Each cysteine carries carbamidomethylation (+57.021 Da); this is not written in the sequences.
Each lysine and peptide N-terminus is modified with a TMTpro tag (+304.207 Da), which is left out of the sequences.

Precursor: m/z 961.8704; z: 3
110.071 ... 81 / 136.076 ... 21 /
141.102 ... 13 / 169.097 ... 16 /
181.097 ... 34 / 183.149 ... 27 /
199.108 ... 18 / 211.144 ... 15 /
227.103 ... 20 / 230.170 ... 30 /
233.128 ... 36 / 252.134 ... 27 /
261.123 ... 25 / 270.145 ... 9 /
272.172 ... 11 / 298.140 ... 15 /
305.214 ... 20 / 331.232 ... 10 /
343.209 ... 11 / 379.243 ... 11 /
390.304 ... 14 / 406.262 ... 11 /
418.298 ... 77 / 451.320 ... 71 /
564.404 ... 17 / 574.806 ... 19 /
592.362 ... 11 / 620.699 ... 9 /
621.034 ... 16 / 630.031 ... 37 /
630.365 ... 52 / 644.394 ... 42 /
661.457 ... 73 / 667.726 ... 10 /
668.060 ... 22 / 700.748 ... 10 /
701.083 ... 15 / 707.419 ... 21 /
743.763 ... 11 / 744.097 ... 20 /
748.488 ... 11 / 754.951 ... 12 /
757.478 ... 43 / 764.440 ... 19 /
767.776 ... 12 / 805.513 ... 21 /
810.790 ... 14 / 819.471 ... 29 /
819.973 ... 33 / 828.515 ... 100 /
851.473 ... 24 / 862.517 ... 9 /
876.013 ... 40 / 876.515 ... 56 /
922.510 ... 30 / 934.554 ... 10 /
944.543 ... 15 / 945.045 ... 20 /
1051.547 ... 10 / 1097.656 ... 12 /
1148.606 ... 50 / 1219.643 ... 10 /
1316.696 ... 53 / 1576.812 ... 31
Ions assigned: y2 (272.172); y3 (343.209); y7 (707.419); y8 (764.440); y9 (851.473); y10 (922.510); y11 (1051.547); y12 (1148.606); y12++ (574.806); y13 (1219.643); y14 (1316.696); y16 (1576.812); b1 (418.298); b3 (644.394); b4 (757.478); b5 (828.515); b8 (1097.656); a1 (390.304); int. GPP (252.134); int. APT (270.145); int. APE (298.140); imm Y (136.076); intact tag (305.214)
Rank 1: LPELAPTAPLPYPAPEASGPPAVAPR - high, 99%
Molecular formula: C128[13C]7H212N30[15N]2O37; Calculated monoisotopic mass: 2882.5867 Da; Precursor error: +0.9 ppm; Intensity explained: 40%; Bonds covered: 16 of 25; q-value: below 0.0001; Protein match: Vacuolar protein sorting-associated protein 37B (VPS37B, Q9H9H4); Measured neutral mass: 2882.589 Da

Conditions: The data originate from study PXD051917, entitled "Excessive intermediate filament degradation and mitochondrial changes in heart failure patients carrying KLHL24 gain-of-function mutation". The sample analysed here came from Homo sapiens. The digest was prepared with trypsin. The mass spectrometer used was Orbitrap Exploris 480, with HCD as the fragmentation method.